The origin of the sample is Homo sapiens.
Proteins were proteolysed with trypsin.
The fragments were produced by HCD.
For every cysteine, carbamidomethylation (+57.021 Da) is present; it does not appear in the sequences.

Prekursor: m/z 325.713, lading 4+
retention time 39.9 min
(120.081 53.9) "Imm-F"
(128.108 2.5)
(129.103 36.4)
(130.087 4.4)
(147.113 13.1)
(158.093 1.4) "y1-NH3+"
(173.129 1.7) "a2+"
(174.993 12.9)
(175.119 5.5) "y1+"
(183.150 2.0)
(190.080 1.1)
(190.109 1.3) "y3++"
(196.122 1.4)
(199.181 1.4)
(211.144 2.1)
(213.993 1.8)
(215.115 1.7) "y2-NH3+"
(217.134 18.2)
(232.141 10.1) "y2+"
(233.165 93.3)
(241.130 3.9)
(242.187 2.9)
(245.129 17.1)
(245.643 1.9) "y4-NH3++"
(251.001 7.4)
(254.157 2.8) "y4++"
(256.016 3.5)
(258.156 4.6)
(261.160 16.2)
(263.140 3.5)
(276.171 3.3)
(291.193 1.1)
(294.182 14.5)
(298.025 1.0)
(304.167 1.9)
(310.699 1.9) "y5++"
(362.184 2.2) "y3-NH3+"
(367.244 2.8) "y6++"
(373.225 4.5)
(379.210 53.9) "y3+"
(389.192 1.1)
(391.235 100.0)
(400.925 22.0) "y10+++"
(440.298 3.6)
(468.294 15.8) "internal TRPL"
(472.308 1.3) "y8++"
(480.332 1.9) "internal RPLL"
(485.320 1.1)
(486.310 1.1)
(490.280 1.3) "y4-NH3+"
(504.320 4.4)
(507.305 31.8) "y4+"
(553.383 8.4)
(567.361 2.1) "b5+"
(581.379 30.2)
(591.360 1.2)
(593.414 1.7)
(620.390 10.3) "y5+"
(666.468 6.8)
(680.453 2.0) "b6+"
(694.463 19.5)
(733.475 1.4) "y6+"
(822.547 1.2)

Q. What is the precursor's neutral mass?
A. 1298.823 Da, the result of (m/z minus 1.00728) times 4.

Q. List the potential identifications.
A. VTRPLLLKFGR
ID confidence: very strong, 99%

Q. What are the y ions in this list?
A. y1, y2, y3, y4, y5, y6, y8 and y10.

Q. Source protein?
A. Copine-7 (CPNE7, Q9UBL6), residues 201 to 211.

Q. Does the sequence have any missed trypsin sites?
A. Total missed: 1 (after K8).